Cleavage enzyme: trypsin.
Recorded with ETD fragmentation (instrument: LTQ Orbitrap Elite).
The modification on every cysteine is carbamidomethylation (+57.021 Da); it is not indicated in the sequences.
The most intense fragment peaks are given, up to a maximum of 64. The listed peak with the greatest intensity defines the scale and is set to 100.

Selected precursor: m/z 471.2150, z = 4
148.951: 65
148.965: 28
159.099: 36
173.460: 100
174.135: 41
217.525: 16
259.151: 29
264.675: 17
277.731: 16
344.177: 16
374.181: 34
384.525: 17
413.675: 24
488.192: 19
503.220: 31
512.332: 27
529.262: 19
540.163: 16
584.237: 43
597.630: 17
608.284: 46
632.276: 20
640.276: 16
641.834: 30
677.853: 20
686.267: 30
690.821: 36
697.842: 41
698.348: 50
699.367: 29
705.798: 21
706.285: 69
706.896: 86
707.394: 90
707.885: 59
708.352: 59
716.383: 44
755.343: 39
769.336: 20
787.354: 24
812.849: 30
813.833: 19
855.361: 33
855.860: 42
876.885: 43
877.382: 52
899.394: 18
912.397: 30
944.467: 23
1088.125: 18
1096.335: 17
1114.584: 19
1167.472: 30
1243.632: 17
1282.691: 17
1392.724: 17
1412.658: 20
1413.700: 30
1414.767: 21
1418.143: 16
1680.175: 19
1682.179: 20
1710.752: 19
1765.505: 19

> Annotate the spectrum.
z2 +QK: 259.15
z3 +D: 374.18
z4 +E: 503.22
z5 +H: 640.28
z6 +E: 769.34
z7²⁺ +G: 413.68
z10 +DPE: 1167.47
z10²⁺: 584.24
z12²⁺ +M[+15.9949]G: 686.27
z15²⁺ +QPL: 855.36
c1 +R: 174.14
c4 +QPL: 512.33
c6 +M[+15.9949]G: 716.38
c9²⁺ +DPE: 529.26
c12²⁺ +GEH: 690.82
c13²⁺ +E: 755.34
c14²⁺ +D: 812.85
c15²⁺ +Q: 876.89
z15²⁺ 13C: 855.86
c15²⁺ 13C: 877.38

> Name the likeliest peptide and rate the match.
RQPLM[+15.9949]GDPEGEHEDQK (prob. 99%)

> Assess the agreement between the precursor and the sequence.
Calculated m/z 471.2153 implies an error of -0.7 ppm.

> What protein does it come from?
Leucine-rich repeat and transmembrane domain-containing protein 2 (Lrtm2, Q8BGX3), residues 349 to 364.

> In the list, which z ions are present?
z2, z3, z4, z5, z6, z7, z10, z12 and z15.